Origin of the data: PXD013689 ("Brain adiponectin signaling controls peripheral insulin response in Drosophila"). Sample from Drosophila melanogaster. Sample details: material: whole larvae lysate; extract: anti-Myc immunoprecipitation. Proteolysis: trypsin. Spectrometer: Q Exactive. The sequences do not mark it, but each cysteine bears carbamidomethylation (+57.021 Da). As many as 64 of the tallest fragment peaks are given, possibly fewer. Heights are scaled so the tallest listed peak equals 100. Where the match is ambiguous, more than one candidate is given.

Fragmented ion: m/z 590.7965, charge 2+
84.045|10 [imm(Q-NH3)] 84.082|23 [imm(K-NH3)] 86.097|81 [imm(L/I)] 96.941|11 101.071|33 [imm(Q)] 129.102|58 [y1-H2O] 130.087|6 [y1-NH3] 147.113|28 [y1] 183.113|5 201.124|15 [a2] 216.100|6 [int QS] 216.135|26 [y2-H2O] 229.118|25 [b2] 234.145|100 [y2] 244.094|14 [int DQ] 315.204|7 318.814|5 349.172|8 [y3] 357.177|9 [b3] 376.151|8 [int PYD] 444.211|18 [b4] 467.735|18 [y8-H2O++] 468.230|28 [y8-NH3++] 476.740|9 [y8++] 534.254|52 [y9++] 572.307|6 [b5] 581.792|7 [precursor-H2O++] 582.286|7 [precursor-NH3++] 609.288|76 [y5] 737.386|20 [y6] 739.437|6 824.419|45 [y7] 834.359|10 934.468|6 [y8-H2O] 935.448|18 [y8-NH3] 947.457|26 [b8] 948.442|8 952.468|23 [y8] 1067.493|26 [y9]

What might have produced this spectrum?
IDQSKPYDSK
Match probability: 0.99